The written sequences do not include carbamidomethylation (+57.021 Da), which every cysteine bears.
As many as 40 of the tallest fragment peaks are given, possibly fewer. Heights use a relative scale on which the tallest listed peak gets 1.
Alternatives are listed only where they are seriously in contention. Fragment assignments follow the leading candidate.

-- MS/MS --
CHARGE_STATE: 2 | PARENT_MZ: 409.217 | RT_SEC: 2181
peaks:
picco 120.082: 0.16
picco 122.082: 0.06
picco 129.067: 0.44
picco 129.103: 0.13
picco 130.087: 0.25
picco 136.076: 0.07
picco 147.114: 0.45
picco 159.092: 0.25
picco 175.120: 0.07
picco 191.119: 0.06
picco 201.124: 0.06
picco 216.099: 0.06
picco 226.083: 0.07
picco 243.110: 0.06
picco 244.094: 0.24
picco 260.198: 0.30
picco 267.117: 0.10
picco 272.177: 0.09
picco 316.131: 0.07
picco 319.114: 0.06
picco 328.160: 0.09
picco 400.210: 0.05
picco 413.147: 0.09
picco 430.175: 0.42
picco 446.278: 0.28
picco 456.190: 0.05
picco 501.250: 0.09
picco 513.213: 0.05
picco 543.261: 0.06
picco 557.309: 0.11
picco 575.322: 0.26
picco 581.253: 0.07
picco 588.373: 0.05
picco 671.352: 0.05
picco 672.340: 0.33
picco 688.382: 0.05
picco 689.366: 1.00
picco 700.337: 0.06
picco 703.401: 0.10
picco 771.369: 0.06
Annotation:
129.067	b2
129.103	y1-H2O
130.087	y1-NH3
147.114	y1
159.092	Imm-W
216.099	NQ[Deamidated]-CO internal
226.083	b3-NH3
243.110	b3
244.094	NQ[Deamidated] internal
260.198	y2
316.131	Q[Deamidated]W internal
400.210	parent-H2O^2
430.175	NQ[Deamidated]W internal
446.278	y3
543.261	NQ[Deamidated]WI internal
557.309	y4-H2O
575.322	y4
672.340	y5-NH3
689.366	y5
Top hit: GANQ[Deamidated]WIK
Estimated probability: 0.98
PTMs: deamidation on Q4; Monoisotopic mass: 816.4130 Da; Share of listed intensity explained: 76%; Taxon: Homo sapiens; Observed mass: 816.419 Da

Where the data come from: The biological material was derived from Homo sapiens. Proteins were proteolysed with trypsin. Method used for fragmentation: HCD.